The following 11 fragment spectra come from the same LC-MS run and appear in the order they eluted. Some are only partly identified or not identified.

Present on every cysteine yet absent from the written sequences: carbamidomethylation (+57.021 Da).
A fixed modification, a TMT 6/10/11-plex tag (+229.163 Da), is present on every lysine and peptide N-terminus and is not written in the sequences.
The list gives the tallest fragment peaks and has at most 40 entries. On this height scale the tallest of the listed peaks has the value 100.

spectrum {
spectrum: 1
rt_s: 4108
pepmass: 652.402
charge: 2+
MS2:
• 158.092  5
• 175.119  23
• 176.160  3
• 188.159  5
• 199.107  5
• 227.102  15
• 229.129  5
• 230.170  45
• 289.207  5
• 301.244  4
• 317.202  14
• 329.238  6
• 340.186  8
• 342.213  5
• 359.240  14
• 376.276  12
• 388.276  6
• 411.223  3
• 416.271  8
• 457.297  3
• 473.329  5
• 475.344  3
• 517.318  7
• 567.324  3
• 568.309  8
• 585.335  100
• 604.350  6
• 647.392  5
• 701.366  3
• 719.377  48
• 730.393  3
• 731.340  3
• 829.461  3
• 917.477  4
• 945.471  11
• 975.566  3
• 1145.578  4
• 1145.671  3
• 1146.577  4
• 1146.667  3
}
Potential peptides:
1) VQESGVVK [0.90]
PTMs: only the fixed ones
Bonds covered: 5 of 7
Interpreted peaks: 230.17 [whole tag] | 301.24 [a1+] | 329.24 [b1+] | 376.28 [y1+] | 457.30 [b2+] | 475.34 [y2+] | 730.39 [b5+] | 829.46 [b6+] | 975.57 [y7+]
Likely also present: SVTSDPELAR (2+, m/z 652.36): 175.12 [y1+] | 359.24 [y3+] | 416.27 [b2+] | 517.32 [b3+] | 585.34 [y5+] | 604.35 [b4+] | 719.38 [b5+] | 945.47 [b7+]

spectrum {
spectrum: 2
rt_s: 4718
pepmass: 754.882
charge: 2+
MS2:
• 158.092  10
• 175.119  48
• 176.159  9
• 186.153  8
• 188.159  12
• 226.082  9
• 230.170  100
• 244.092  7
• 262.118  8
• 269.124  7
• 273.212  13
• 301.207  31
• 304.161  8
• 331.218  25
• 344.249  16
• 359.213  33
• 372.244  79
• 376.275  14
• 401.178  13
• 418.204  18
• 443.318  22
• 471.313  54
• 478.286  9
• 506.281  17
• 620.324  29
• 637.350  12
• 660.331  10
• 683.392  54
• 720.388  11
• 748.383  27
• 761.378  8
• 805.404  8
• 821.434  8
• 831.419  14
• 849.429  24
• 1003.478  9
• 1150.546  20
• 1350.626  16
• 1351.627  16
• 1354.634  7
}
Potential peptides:
1) EFNQTLENER [0.99]
PTMs: only the fixed ones
Bonds covered: 8 of 9
Source protein: Golgin B1 (GOLGB1, A0A0B8RVV9)
Position in protein: 1828-1837
Species: Sus scrofa
Interpreted peaks: 158.09 [y1-NH3+] | 175.12 [y1+] | 230.17 [whole tag] | 304.16 [y2+] | 331.22 [a1+] | 359.21 [b1+] | 401.18 [y3-NH3+] | 418.20 [y3+] | 478.29 [a2+] | 506.28 [b2+] | 620.32 [b3+] | 660.33 [y5+] | 720.39 [a4+] | 748.38 [b4+] | 761.38 [y6+] | 821.43 [a5+] | 831.42 [b5-H2O+] | 849.43 [b5+] | 1003.48 [y8+] | 1150.55 [y9+]

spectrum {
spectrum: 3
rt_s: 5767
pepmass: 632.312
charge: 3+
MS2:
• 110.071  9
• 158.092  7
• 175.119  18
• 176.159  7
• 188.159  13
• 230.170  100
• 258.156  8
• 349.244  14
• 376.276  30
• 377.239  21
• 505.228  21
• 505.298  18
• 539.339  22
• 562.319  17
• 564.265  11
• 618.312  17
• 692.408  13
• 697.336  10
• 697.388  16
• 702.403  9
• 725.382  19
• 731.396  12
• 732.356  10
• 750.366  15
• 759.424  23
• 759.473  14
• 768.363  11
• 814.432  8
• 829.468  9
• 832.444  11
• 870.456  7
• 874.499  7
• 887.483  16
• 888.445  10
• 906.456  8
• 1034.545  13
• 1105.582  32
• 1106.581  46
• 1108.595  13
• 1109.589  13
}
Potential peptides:
1) SSCVSLLSPSPGGDM[Oxidation]R [0.60]
Interpreted peaks: 158.09 [y1-NH3+] | 175.12 [y1+] | 230.17 [whole tag] | 258.16 [y2-CH4SO+] | 564.27 [b3+] | 732.36 [b5-H2O+] | 750.37 [b5+] | 768.36 [y8-CH4SO+]
Likely also present: CDIITISGR (2+, m/z 632.35): 505.23 [b2+] | 618.31 [b3+] | 731.40 [b4+] | 759.47 [y7+] | 832.44 [b5+] | 874.50 [y8+]

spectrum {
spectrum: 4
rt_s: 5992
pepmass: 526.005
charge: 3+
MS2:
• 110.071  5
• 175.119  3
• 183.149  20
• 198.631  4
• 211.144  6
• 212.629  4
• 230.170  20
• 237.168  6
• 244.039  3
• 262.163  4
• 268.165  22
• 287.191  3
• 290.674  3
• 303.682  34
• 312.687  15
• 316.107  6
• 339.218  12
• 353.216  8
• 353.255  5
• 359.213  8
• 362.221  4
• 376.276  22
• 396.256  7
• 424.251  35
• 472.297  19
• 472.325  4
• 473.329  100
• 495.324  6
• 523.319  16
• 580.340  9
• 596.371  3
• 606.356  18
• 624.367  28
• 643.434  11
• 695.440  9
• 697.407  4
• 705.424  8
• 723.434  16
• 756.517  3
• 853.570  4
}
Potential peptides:
1) GHVTVPIGIPK [0.99]
PTMs: only the fixed ones
Bonds covered: 9 of 10
Interpreted peaks: 110.07 [imm(H)] | 183.15 [int(PI-CO)] | 211.14 [int(PI)] | 212.63 [b2++] | 230.17 [whole tag] | 237.17 [y2++] | 262.16 [b3++] | 268.17 [int(PIG)] | 287.19 [b1+] | 303.68 [b4-H2O++] | 312.69 [b4++] | 353.22 [b5-H2O++] | 362.22 [b5++] | 376.28 [y1+] | 396.26 [a2+] | 424.25 [b2+] | 473.33 [y2+] | 495.32 [a3+] | 523.32 [b3+] | 596.37 [a4+] | 606.36 [b4-H2O+] | 624.37 [b4+] | 643.43 [y4+] | 695.44 [a5+] | 705.42 [b5-H2O+] | 723.43 [b5+] | 756.52 [y5+] | 853.57 [y6+]

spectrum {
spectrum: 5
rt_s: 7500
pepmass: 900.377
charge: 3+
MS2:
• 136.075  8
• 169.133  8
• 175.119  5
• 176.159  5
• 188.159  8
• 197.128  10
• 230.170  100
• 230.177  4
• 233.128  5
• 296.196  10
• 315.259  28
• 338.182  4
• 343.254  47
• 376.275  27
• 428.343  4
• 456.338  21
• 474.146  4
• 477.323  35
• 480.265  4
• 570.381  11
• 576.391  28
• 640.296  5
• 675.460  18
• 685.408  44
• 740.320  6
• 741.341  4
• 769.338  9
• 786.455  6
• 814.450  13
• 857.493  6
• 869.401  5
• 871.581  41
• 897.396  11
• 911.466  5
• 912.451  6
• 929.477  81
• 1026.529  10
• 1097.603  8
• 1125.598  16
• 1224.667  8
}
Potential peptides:
1) YSCEQPYYYMETDGSEEYR [0.90]
PTMs: only the fixed ones
Bonds covered: 7 of 18
Interpreted peaks: 136.08 [imm(Y)] | 175.12 [y1+] | 230.17 [whole tag] | 338.18 [y2+] | 480.27 [b2+] | 640.30 [b3+] | 740.32 [y6+] | 741.34 [a4+] | 769.34 [b4+] | 869.40 [a5+] | 897.40 [b5+]
Likely also present: LLNDEDPVVVTK (2+, m/z 900.53): 376.28 [y1+] | 456.34 [b2+] | 477.32 [y2+] | 570.38 [b3+] | 576.39 [y3+] | 675.46 [y4+] | 685.41 [b4+] | 814.45 [b5+] | 871.58 [y6+] | 929.48 [b6+] | 1026.53 [b7+] | 1125.60 [b8+] | 1224.67 [b9+]

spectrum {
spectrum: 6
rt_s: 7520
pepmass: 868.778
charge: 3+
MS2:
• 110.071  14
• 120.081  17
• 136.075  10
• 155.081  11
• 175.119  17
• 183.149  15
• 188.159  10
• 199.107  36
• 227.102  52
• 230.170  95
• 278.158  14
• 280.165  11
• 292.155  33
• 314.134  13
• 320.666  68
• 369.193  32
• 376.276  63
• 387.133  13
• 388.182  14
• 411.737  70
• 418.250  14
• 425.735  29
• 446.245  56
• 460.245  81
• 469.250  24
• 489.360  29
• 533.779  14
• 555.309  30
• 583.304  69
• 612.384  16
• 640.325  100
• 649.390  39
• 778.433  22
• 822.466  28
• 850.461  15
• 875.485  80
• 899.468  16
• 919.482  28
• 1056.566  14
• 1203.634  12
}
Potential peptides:
1) SEHGPISFFPESGQPECLK [0.99]
PTMs: only the fixed ones
Bonds covered: 11 of 18
Interpreted peaks: 110.07 [imm(H)] | 120.08 [imm(F)] | 155.08 [int(GP)] | 199.11 [int(PE-CO)] | 227.10 [int(PE)] | 230.17 [whole tag] | 292.16 [b3++] | 314.13 [int(PES)] | 320.67 [b4++] | 369.19 [b5++] | 376.28 [y1+] | 387.13 [int(PEC)] | 418.25 [a2+] | 425.74 [b6++] | 446.25 [b2+] | 460.25 [b7-H2O++] | 469.25 [b7++] | 489.36 [y2+] | 533.78 [b8-H2O++] | 555.31 [a3+] | 583.30 [b3+] | 640.33 [b4+] | 649.39 [y3+] | 778.43 [y4+] | 822.47 [a6+] | 850.46 [b6+] | 875.49 [y5+] | 919.48 [b7-H2O+]

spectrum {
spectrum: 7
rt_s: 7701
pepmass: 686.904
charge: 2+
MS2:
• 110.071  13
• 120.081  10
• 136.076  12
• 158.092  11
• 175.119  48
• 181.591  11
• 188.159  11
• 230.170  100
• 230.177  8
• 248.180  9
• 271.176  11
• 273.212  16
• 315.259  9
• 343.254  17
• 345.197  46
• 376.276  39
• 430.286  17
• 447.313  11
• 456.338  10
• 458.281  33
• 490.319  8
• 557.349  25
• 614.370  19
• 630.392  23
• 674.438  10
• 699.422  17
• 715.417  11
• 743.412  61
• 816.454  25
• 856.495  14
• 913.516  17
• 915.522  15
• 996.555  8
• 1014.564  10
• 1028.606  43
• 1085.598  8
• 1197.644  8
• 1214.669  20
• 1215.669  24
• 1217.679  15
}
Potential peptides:
1) DLVGELGTAIR [0.99]
PTMs: only the fixed ones
Bonds covered: 10 of 10
Interpreted peaks: 158.09 [y1-NH3+] | 175.12 [y1+] | 230.17 [whole tag] | 271.18 [y2-NH3+] | 345.20 [b1+] | 430.29 [a2+] | 458.28 [b2+] | 557.35 [b3+] | 614.37 [b4+] | 630.39 [y6+] | 715.42 [a5+] | 743.41 [b5+] | 816.45 [y8+] | 856.50 [b6+] | 913.52 [b7+] | 915.52 [y9+] | 996.56 [b8-H2O+] | 1014.56 [b8+] | 1028.61 [y10+] | 1085.60 [b9+]

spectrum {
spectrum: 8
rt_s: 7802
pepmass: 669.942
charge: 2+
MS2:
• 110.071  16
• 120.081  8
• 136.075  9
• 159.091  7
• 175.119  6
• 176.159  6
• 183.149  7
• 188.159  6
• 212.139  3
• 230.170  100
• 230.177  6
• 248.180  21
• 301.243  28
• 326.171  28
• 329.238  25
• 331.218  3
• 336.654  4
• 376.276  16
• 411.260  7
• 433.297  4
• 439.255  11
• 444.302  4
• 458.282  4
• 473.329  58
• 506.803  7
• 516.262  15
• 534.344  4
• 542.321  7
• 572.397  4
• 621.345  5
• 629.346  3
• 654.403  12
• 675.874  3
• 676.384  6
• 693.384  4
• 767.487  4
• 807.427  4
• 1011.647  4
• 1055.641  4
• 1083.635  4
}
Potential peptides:
1) VPLDLVPK [0.99]
PTMs: only the fixed ones
Bonds covered: 5 of 7
Interpreted peaks: 230.17 [whole tag] | 301.24 [a1+] | 326.17 [int(PLD)] | 329.24 [b1+] | 376.28 [y1+] | 439.26 [int(PLDL)] | 473.33 [y2+] | 572.40 [y3+] | 654.40 [b4+] | 767.49 [b5+]

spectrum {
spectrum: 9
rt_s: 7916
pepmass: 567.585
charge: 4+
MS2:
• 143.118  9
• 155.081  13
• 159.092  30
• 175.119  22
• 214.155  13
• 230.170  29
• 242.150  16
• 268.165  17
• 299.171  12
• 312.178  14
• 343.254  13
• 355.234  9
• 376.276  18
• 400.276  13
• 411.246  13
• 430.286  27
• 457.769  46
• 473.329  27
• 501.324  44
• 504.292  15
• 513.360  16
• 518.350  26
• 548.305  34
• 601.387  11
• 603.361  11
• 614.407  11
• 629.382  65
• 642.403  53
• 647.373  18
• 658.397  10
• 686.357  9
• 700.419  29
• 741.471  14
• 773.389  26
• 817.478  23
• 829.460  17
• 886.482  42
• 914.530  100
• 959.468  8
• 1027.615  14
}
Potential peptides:
1) LSAQAEGLQLLPGLVHVHR [0.99]
PTMs: only the fixed ones
Bonds covered: 15 of 18
Interpreted peaks: 155.08 [int(PG)] | 175.12 [y1+] | 214.16 [int(LQ-CO)] | 230.17 [whole tag] | 242.15 [int(LQ)] | 268.17 [int(LPG)] | 299.17 [int(GLQ)] | 312.18 [y2+] | 343.25 [b1+] | 355.23 [int(LQL)] | 411.25 [y3+] | 430.29 [b2+] | 457.77 [y8++] | 473.33 [a3+] | 501.32 [b3+] | 504.29 [int(PGLVH)] | 548.31 [y4+] | 601.39 [a4+] | 603.36 [int(PGLVHV)] | 629.38 [b4+] | 647.37 [y5+] | 700.42 [b5+] | 817.48 [y7+] | 829.46 [b6+] | 886.48 [b7+] | 914.53 [y8+] | 1027.62 [y9+]
Likely also present: GILEVWSTQQGPR (3+, m/z 567.32): 400.28 [b2+] | 513.36 [b3+] | 642.40 [b4+] | 686.36 [y6+] | 741.47 [b5+] | 773.39 [y7+] | 959.47 [y8+]

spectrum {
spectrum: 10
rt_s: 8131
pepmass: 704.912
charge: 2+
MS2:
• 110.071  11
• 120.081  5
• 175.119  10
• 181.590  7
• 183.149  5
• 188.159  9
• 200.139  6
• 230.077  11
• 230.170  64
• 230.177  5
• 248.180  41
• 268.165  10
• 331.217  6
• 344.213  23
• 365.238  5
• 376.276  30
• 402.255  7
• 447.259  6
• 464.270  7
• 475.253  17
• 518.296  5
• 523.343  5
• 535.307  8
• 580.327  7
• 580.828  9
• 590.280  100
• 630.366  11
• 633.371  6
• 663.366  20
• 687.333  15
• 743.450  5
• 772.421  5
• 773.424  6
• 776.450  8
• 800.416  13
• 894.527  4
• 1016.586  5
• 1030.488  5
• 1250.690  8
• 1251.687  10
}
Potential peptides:
1) YAAQLPTLFR [0.90]
PTMs: only the fixed ones
Bonds covered: 6 of 9
Interpreted peaks: 120.08 [imm(F)] | 175.12 [y1+] | 230.17 [whole tag] | 365.24 [a1+] | 464.27 [b2+] | 535.31 [b3+] | 633.37 [y5+] | 663.37 [b4+] | 776.45 [b5+] | 1016.59 [y9+]

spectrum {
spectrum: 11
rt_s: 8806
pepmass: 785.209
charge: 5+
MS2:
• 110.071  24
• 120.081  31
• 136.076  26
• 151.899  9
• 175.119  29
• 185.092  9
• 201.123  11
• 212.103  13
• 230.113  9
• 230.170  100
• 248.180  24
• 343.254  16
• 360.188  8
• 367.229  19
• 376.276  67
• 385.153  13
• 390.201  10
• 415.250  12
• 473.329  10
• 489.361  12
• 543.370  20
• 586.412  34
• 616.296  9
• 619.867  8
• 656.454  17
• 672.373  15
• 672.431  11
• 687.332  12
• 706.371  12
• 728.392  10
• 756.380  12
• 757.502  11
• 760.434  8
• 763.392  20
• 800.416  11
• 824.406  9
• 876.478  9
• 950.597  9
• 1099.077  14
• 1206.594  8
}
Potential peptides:
1) GQYQGLSQDPNSLSNLDQDLPNNMIHQVPIK [0.90]
PTMs: only the fixed ones
Bonds covered: 10 of 30
Interpreted peaks: 110.07 [imm(H)] | 136.08 [imm(Y)] | 230.17 [whole tag] | 376.28 [y1+] | 415.25 [b2+] | 489.36 [y2+] | 586.41 [y3+] | 706.37 [b4+] | 760.43 [y11++] | 763.39 [b5+] | 876.48 [b6+] | 950.60 [y6+] | 1206.59 [b9+]

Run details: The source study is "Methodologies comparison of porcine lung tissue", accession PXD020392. Origin (species): Sus scrofa domesticus. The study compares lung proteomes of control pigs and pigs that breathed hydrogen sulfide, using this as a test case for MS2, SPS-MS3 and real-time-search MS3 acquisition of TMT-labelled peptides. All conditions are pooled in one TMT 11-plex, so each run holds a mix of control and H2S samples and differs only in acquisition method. Sample details: material: lung tissue; tmt mix: control and hydrogen sulfide inhalation lung samples; fraction: fraction 4. Proteolysis: trypsin. Tandem mass spectra were obtained on Orbitrap Fusion Lumos by means of HCD fragmentation.